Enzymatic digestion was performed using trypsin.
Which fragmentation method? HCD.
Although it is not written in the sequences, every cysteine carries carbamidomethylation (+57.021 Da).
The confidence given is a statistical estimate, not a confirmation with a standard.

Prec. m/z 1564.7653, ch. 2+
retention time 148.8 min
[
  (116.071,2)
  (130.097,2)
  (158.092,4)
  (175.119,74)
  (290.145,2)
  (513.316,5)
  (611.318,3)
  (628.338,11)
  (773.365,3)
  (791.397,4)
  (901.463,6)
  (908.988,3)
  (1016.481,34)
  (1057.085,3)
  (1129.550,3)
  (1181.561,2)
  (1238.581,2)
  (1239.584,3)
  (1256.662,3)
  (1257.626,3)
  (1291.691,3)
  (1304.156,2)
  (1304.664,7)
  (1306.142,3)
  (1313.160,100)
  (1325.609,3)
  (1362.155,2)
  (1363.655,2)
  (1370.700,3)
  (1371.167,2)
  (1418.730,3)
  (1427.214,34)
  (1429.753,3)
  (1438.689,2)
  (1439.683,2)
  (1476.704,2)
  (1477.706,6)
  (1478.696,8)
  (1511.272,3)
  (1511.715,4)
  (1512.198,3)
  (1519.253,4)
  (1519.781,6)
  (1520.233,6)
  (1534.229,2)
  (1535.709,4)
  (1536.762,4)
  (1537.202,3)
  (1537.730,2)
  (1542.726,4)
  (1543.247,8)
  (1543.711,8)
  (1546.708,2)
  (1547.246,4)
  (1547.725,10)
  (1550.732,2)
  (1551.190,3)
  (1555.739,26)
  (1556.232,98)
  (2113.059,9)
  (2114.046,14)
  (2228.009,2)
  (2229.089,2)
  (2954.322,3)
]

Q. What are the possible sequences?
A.
- CDIDIRKDLYANNVLSGGTTMYPGIADR, probability 99%

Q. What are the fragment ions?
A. 175.119 = y1 | 290.145 = y2 | 628.338 = y6 | 791.397 = y7 | 1181.561 = y11 | 1238.581 = y12 | 1325.609 = y13 | 1438.689 = y14 | 2113.059 = y20 | 1313.160 = y24(2+) | 1370.700 = y25(2+) | 1427.214 = y26(2+) | 773.365 = b6 | 901.463 = b7 | 1016.481 = b8 | 1129.550 = b9 | 1363.655 = b11 | 1477.706 = b12 | 158.092 = y1-17 | 611.318 = y6-17 | 1519.781 = y15-18 | 1304.156 = y24-18(2+) | 1304.664 = y24-17(2+) | 1362.155 = y25-17(2+) | 1418.730 = y26-17(2+) | 1555.739 = precursor-18(2+) | 1556.232 = precursor-17(2+) | 513.316 = internal DIRK | 1239.584 = y12 13C | 1439.683 = y14 13C | 2114.046 = y20 13C